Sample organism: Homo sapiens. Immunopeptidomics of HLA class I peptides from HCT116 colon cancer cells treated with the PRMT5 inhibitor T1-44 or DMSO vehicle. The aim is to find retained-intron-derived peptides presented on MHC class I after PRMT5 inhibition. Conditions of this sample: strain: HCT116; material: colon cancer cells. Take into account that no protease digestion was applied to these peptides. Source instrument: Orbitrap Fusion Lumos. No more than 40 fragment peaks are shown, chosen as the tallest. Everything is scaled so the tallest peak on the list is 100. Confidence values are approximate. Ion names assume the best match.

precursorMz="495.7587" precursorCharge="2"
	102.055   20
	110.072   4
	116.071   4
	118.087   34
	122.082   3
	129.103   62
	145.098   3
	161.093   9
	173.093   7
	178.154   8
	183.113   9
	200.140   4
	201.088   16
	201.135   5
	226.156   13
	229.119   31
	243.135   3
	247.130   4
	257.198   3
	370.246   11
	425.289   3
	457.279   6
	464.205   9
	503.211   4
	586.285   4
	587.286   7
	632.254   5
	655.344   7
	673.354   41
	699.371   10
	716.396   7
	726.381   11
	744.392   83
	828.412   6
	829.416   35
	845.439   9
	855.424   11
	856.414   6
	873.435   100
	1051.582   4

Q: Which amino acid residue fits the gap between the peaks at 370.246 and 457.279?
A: The peaks are 87.033 apart, matching serine (S) with residue mass 87.032.

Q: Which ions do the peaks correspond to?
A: {"b8": 873.435, "b7": 744.392, "b6": 673.354, "y1": 118.087, "y2-H2O": 229.119, "immonium E": 102.055, "int EA": 201.088, "b7-H2O": 726.381, "b8-H2O": 855.424, "b3": 370.246, "a8": 845.439, "int EA-CO": 173.093, "b6-H2O": 655.344, "a7": 716.396, "b8-NH3": 856.414, "b4": 457.279, "y2": 247.130}

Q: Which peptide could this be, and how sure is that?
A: KLQSSEAEV
Assignment confidence: 0.99

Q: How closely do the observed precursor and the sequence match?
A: Referenced to the computed m/z of 495.7587, the error is -0.1 ppm.

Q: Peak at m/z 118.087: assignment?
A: m/z 118.087 is labelled y1, which refers to the last residue (V), charge 1+.

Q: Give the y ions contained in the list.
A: y1 and y2.